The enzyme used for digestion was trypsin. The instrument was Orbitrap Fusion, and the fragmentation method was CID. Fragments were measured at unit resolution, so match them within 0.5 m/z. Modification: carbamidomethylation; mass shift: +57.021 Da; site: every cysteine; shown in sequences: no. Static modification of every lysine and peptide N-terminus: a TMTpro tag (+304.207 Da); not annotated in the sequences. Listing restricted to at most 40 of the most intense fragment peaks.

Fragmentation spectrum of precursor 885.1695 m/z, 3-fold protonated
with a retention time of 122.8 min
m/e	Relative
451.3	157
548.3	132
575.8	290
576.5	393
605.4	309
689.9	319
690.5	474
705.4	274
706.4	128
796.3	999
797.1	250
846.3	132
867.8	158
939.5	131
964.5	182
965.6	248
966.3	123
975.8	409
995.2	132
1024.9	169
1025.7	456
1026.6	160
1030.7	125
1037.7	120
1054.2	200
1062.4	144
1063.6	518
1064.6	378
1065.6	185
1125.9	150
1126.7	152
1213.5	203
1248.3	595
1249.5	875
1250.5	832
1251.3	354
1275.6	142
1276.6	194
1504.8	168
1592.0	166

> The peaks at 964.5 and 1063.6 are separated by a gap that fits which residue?
The two peaks differ by 99.1; this matches valine (V), residue mass 99.1.

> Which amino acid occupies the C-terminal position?
It is lysine (K).

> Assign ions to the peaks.
- 451.3: y1
- 548.3: y2
- 605.4: y3
- 1037.7: y4
- 575.8: y5²⁺
- 689.9: y7²⁺
- 796.3: y9²⁺
- 1125.9: y15²⁺
- 705.4: b4
- 964.5: b6
- 1063.6: b7
- 1275.6: b9
- 1024.9: b13²⁺
- 966.3: y12-H2O²⁺
- 706.4: b4 13C
- 1064.6: b7 13C

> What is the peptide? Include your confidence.
VEGDMQVPDLDIKGPK
Estimated probability: 99%

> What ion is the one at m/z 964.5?
m/z 964.5 is labelled b6, which refers to the first 6 residues (VEGDMQ), charge 1+.

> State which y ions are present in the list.
y1, y2, y3, y4, y5, y7, y9 and y15.

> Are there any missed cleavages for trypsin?
Missed cleavages: 1; C-terminal to K13.